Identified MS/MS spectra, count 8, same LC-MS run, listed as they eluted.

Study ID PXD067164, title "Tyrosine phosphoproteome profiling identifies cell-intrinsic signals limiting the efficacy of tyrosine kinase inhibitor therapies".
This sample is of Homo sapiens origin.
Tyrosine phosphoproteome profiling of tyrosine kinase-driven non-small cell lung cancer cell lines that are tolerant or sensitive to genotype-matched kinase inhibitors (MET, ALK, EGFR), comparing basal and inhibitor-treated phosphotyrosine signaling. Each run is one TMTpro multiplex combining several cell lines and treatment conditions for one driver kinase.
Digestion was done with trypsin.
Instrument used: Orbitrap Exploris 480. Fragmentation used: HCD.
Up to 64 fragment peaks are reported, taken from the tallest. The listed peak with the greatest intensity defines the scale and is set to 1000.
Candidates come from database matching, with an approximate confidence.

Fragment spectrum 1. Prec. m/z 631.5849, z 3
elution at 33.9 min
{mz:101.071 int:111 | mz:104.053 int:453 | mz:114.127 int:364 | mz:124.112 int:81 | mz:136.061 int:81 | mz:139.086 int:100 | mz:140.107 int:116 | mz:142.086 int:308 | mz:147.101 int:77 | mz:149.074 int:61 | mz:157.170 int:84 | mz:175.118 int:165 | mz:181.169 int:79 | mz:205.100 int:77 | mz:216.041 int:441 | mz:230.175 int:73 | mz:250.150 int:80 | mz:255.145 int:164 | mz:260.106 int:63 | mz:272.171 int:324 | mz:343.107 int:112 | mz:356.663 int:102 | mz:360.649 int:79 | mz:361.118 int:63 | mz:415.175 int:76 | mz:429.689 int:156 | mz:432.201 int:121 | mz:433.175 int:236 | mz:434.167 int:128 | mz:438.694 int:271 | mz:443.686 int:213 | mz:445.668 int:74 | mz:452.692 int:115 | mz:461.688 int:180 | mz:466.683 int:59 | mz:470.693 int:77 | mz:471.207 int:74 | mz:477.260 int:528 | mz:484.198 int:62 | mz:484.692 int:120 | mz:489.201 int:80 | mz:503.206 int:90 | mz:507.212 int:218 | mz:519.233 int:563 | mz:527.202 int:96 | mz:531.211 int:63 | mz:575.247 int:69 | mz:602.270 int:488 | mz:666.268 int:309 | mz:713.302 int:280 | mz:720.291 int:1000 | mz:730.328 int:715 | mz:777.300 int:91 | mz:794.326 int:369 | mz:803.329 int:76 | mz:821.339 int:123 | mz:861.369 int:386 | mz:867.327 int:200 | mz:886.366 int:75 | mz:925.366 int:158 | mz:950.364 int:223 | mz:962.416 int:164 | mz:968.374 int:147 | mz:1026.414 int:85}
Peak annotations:
- y1+, 175.118
- y2+, 272.171
- y3+, 432.201
- y4+, 519.233
- y5+, 666.268
- y6+, 794.326
- y7+, 925.366
- y8+, 1026.414
- b2+, 477.260
- b3+, 720.291
- b4+, 867.327
- b5+, 968.374
- y2-NH3+, 255.145
- y3-NH3+, 415.175
- y5-CH4SO+, 602.270
- y6-CH4SO+, 730.328
- y6-NH3+, 777.300
- y7-CH4SO+, 861.369
- y8-CH4SO+, 962.416
- b4-CH4SO+, 803.329
- b5-H2O+, 950.364
- internal-MQ, 260.106
- imm(Q), 101.071
- imm(M), 104.053
- imm(Y(ph)), 216.041
Interpretation: (tmtpro)-GDY(ph)M(ox)TMQM(ox)SC(cam)PR
How sure: almost certain
Organism: Homo sapiens | Residues the ladder does not order: G1-D2

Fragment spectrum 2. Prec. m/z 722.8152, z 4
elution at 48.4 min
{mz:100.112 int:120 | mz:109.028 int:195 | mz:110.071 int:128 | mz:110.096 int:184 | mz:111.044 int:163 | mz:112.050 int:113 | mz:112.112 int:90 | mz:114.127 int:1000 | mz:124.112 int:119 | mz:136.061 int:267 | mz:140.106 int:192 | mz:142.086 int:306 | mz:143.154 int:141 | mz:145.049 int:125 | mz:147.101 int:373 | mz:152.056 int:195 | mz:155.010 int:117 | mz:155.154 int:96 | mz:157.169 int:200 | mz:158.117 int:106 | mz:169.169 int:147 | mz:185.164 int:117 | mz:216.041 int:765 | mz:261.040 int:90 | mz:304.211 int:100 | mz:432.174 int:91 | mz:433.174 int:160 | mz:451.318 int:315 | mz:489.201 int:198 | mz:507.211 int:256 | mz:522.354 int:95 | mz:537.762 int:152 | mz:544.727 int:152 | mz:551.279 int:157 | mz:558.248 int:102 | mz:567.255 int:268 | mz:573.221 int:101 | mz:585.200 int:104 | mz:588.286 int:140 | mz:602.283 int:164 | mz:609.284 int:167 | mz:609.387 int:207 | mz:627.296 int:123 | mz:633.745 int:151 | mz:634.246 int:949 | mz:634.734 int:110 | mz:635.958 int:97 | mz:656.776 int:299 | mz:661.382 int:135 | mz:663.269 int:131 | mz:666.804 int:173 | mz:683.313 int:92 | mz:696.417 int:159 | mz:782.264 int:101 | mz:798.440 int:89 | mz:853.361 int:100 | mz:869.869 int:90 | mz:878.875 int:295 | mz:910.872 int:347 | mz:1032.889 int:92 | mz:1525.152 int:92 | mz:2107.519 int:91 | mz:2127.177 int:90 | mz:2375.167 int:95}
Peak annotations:
- y1+, 451.318
- y2+, 522.354
- y3+, 609.387
- y4+, 696.417
- y8++, 656.776
- b4+, 661.382
- b5+, 798.440
- b7++, 537.762
- b8++, 602.283
- b9++, 666.804
- b12++, 853.361
- b13++, 910.872
- imm(H), 110.071
- imm(Y(ph)), 216.041
Interpretation: (tmtpro)-GLGEHEM(ox)EEDEEDY(ph)ESSAK(tmtpro)
How sure: almost certain
Organism: Homo sapiens | Residues the ladder does not order: G1-E4, E6-M7, D10-E11, Y14-E15

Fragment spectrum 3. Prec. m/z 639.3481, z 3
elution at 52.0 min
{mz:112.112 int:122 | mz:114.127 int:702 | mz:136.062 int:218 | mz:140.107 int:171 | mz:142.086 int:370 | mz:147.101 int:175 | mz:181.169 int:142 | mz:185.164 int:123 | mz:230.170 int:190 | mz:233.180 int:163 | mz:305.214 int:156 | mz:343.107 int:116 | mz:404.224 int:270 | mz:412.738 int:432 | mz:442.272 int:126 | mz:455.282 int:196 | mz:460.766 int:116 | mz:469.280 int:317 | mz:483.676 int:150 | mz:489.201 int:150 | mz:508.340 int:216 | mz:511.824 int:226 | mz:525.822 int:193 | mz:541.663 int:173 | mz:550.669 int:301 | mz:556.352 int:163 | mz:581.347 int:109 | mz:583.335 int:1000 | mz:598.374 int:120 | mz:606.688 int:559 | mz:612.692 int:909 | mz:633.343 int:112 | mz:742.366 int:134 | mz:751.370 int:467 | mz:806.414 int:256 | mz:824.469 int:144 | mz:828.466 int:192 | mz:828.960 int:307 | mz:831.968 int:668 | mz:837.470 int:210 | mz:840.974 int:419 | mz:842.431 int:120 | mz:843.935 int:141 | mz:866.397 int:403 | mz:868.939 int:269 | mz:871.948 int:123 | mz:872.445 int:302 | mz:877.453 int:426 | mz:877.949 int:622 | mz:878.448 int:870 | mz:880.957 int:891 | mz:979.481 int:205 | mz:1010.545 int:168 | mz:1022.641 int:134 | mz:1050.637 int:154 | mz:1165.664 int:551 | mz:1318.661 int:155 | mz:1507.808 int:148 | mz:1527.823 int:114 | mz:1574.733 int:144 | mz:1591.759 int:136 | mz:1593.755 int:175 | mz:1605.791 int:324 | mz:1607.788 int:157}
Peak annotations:
- y2+, 508.340
- y3+, 751.370
- y4+, 866.397
- y5+, 979.481
- y8+, 1318.661
- b1+, 442.272
- b2+, 598.374
- b4+, 824.469
- b4++, 412.738
- b5++, 469.280
- b6+, 1050.637
- b6++, 525.822
- b7+, 1165.664
- b7++, 583.335
- b2-NH3+, 581.347
- b4-NH3++, 404.224
- b5-NH3++, 460.766
- a6+, 1022.641
- precursor-H3PO4+++, 606.688
- precursor-H2O+++, 633.343
- tag ion, 305.214
Interpretation: (tmtpro)-HRPELIDY(ph)GK(tmtpro)
How sure: almost certain
Organism: Homo sapiens | Residues the ladder does not order: P3-E4, G9-K10

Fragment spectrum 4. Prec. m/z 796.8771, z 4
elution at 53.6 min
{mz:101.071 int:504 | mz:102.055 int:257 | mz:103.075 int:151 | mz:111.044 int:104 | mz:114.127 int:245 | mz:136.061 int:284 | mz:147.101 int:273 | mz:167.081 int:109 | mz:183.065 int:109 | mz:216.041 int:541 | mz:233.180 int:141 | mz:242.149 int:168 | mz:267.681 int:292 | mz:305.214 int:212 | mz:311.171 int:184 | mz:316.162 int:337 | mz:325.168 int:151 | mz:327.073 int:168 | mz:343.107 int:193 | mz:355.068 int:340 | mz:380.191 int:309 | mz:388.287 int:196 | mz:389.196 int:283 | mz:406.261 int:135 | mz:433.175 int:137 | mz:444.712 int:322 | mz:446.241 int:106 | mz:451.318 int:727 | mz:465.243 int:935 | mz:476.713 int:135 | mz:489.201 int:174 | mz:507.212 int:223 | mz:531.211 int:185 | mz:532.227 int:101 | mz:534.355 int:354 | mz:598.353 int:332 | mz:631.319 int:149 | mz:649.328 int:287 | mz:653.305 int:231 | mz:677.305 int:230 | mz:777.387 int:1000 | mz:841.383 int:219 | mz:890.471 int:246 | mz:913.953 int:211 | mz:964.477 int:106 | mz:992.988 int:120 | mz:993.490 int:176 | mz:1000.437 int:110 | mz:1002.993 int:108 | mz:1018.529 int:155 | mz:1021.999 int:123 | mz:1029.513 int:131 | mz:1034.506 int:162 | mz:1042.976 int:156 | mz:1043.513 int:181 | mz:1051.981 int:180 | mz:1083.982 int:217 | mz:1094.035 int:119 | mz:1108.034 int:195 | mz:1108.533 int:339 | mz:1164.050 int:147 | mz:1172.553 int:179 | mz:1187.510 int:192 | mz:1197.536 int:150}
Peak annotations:
- y1+, 451.318
- y2+, 598.353
- y3+, 841.383
- y15++, 1083.982
- b1+, 465.243
- b3+, 649.328
- b4+, 777.387
- b5+, 890.471
- b6+, 1018.529
- b13++, 913.953
- b14++, 964.477
- b15++, 992.988
- b16++, 1043.513
- b17++, 1108.034
- b18++, 1172.553
- y2-CH4SO+, 534.355
- y4-H2O++, 476.713
- y15-CH4SO++, 1051.981
- b3-H2O+, 631.319
- b16-H2O++, 1034.506
- b18-NH3++, 1164.050
- imm(Q), 101.071
- imm(E), 102.055
- imm(Y(ph)), 216.041
- tag ion, 305.214
- b15++ 13C, 993.490
- b17++ 13C, 1108.533
Interpretation: (tmtpro)-C(cam)PSQLQPAPREEETGTEEY(ph)M(ox)K(tmtpro)
How sure: almost certain
Organism: Homo sapiens | Residues the ladder does not order: P2-S3, P7-E13

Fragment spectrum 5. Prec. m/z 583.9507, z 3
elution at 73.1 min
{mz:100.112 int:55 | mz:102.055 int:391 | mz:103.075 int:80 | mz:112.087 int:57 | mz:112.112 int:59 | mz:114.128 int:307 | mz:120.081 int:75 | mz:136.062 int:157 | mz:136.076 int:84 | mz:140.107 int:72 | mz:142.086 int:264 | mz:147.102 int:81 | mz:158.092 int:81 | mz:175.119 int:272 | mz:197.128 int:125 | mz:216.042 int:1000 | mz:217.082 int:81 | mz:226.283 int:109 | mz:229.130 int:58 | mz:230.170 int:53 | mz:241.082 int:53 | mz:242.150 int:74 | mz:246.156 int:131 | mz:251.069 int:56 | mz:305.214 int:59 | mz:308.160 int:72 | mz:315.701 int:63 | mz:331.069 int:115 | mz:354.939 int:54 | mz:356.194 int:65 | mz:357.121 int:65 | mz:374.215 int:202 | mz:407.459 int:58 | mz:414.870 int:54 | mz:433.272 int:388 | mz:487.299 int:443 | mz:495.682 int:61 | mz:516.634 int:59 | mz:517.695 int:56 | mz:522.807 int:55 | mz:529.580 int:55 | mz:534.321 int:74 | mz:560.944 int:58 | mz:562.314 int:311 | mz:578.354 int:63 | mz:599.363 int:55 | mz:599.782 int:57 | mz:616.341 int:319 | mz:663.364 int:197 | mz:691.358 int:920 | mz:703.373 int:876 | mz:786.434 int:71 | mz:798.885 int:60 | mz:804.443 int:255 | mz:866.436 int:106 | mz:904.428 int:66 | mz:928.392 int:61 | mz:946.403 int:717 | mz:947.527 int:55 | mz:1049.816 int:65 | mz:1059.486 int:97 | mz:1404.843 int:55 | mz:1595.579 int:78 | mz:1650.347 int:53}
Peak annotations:
- y1+, 175.119
- y2+, 246.156
- y3+, 374.215
- y4+, 487.299
- y5+, 616.341
- y6+, 703.373
- y7+, 946.403
- y8+, 1059.486
- b1+, 433.272
- b2+, 562.314
- b3+, 691.358
- b4+, 804.443
- y1-NH3+, 158.092
- y2-NH3+, 229.130
- y7-H2O+, 928.392
- b4-H2O+, 786.434
- a2+, 534.321
- a3+, 663.364
- internal-SE, 217.082
- internal-LQ, 242.150
- internal-Y(ph)S, 331.069
- internal-LY(ph), 357.121
- imm(E), 102.055
- imm(R-NH3), 112.087
- imm(Y), 136.076
- imm(Y(ph)), 216.042
- tag ion, 305.214
Interpretation: (tmtpro)-QEELY(ph)SELQAR
How sure: almost certain
Organism: Homo sapiens | Residues the ladder does not order: none

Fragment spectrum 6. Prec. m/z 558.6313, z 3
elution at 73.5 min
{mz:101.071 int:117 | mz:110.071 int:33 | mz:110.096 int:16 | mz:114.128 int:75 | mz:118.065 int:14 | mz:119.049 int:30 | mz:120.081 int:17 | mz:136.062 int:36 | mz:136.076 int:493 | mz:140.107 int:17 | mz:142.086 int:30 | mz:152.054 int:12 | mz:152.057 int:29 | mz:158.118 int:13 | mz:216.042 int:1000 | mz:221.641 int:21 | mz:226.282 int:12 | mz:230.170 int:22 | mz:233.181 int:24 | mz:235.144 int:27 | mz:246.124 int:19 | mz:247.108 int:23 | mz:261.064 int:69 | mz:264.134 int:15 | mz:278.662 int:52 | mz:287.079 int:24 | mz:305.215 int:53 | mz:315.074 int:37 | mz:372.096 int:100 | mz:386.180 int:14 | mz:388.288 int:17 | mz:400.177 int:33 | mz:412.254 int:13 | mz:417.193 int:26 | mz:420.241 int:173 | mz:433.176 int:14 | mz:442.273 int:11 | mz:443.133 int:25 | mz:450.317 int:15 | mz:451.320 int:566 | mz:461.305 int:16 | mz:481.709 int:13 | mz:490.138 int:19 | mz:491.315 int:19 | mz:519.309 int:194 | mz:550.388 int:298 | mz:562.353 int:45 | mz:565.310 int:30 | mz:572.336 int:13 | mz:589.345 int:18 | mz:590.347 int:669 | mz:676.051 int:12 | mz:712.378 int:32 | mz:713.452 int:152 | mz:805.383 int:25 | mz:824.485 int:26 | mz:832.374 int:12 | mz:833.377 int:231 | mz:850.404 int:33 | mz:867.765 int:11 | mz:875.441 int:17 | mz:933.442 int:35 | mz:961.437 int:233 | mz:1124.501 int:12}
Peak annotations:
- y1+, 451.320
- y2+, 550.388
- y3+, 713.452
- b1+, 420.241
- b2+, 519.309
- b3+, 590.347
- b4+, 833.377
- b5+, 961.437
- b6+, 1124.501
- y4-NH3+, 824.485
- b3-H2O+, 572.336
- a2+, 491.315
- a3+, 562.353
- a4+, 805.383
- a5+, 933.442
- internal-AY(ph)-CO, 287.079
- internal-AY(ph), 315.074
- internal-Y(ph)Q, 372.096
- internal-AY(ph)Q, 443.133
- imm(Q), 101.071
- imm(Y), 136.076
- imm(Y(ph)), 216.042
- tag ion, 305.215
Interpretation: (tmtpro)-DVAY(ph)QYVK(tmtpro)
How sure: almost certain
Organism: Homo sapiens | Residues the ladder does not order: none

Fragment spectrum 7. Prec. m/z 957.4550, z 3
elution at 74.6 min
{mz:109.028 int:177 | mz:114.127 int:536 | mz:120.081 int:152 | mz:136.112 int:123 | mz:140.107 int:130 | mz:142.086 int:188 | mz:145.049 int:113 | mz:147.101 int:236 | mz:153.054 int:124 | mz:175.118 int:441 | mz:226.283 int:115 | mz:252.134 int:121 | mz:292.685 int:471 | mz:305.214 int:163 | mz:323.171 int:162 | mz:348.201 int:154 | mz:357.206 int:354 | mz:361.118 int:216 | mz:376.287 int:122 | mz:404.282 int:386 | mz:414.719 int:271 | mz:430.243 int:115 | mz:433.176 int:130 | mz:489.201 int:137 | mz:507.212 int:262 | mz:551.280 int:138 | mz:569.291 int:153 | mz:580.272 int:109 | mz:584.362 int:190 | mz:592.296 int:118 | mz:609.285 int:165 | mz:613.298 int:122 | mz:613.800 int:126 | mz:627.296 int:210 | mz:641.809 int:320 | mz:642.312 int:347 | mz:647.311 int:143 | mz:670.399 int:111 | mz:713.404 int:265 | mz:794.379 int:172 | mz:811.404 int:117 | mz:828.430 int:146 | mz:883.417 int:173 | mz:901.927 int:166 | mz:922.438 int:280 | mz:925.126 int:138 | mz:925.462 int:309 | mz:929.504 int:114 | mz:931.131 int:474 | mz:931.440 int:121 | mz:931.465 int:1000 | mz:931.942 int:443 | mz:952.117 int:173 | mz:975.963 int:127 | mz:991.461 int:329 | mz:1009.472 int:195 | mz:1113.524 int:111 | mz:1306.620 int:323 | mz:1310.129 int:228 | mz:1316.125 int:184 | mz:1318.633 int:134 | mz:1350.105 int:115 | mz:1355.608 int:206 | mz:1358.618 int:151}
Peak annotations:
- y1+, 175.118
- y5+, 584.362
- y5++, 292.685
- y6+, 713.404
- y6++, 357.206
- y7+, 828.430
- y7++, 414.719
- y12++, 613.298
- y13++, 641.809
- y20++, 931.440
- b1+, 404.282
- b2+, 647.311
- b3+, 794.379
- b4+, 922.438
- b5+, 1009.472
- y6-H2O++, 348.201
- y7-NH3+, 811.404
- b5-H2O+, 991.461
- a1+, 376.287
- internal-PPG, 252.134
- internal-PPGA, 323.171
- imm(F), 120.081
- tag ion, 305.214
- y12++ 13C, 613.800
- y13++ 13C, 642.312
Interpretation: (tmtpro)-VY(ph)FQSPPGAAGEGPGGADDEGPVRR
How sure: highly likely
Organism: Homo sapiens | Residues the ladder does not order: P6-E12, P14-D18, G21-R24

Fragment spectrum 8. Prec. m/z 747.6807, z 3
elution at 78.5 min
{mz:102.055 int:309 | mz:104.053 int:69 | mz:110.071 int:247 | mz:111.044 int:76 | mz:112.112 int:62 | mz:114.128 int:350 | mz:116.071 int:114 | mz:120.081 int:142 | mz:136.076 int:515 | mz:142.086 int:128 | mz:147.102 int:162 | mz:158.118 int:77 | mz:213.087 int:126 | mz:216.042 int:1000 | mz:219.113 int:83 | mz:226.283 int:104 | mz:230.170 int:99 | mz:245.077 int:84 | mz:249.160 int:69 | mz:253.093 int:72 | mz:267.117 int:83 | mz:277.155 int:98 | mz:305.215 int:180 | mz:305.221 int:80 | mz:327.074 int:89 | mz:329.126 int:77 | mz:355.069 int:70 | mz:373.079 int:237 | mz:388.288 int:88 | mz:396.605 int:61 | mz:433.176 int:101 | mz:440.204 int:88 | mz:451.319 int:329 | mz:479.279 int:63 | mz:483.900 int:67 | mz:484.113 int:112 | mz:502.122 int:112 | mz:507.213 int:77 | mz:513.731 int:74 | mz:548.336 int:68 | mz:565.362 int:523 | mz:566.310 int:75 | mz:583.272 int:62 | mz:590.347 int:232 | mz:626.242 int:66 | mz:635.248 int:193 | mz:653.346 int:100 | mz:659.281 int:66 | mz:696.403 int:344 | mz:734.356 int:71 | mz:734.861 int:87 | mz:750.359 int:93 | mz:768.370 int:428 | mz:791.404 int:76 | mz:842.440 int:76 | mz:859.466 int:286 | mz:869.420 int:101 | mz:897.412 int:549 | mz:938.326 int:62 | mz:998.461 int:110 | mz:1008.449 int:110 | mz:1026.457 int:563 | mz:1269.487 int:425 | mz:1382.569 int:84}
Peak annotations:
- y1+, 451.319
- y2+, 565.362
- y3+, 696.403
- y4+, 859.466
- b2+, 479.279
- b3+, 566.310
- b4+, 653.346
- b5+, 768.370
- b6+, 897.412
- b7+, 1026.457
- b8+, 1269.487
- b9+, 1382.569
- y2-NH3+, 548.336
- y4-NH3+, 842.440
- b5-H2O+, 750.359
- b7-H2O+, 1008.449
- a6+, 869.420
- a7+, 998.461
- internal-DE, 245.077
- internal-IY-CO, 249.160
- internal-IY, 277.155
- internal-EY(ph)-H2O, 355.069
- internal-EY(ph), 373.079
- internal-EEY(ph)-H2O, 484.113
- internal-EEY(ph), 502.122
- imm(E), 102.055
- imm(M), 104.053
- imm(Y), 136.076
- imm(Y(ph)), 216.042
- tag ion, 305.215
Interpretation: (tmtpro)-SSSSDEEY(ph)IYMNK(tmtpro)
How sure: almost certain
Organism: Homo sapiens | Residues the ladder does not order: S1-S2